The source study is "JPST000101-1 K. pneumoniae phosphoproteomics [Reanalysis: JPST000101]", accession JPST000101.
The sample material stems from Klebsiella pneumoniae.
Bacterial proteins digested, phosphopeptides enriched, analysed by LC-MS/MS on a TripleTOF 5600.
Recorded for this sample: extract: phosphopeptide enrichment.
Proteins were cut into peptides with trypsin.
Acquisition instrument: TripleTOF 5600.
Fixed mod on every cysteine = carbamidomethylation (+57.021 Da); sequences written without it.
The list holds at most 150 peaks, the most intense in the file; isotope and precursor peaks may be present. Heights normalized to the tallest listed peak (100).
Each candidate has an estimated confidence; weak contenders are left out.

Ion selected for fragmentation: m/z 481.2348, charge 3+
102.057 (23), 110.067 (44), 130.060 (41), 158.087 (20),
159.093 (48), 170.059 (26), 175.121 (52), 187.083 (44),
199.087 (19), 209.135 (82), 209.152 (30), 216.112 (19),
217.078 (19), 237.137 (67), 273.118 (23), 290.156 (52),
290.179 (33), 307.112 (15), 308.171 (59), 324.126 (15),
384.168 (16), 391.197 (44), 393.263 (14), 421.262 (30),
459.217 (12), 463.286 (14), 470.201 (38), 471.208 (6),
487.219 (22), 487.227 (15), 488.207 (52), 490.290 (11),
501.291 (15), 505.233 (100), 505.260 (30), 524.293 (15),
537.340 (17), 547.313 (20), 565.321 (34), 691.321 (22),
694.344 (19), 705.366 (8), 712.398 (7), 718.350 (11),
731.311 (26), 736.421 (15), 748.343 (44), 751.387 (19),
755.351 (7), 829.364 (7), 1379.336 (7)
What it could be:
- HVALSGEGWNTDR [near certain]
Theoretical neutral mass: 1440.6746 Da; Explained intensity: 57%; Protein match: Peptidase B (pepB, A6TCE4); Location: 58-70; Residues whose order the peaks leave open: H1-V2, S5-G6, T11-D12
Ions assigned: 505.23 [y4+]; 237.14 [b2+]; 308.17 [b3+]; 175.12 [y1+]; 290.16 [b3-H2O+]; 488.21 [y4-NH3+]; 159.09 [imm W]; 110.07 [b2-H2O++]; 391.20 [y3+]; 748.34 [y6+]; 565.32 [b6+]; 421.26 [b4+]; 731.31 [y6-NH3+]; 102.06 [imm E]; 273.12 [y2-NH3+]; 691.32 [y5+]; 547.31 [b6-H2O+]; 694.34 [b7+]; 751.39 [b8+]; 487.23 [y4-H2O+]; 393.26 [a4+]; 490.29 [b5-H2O+]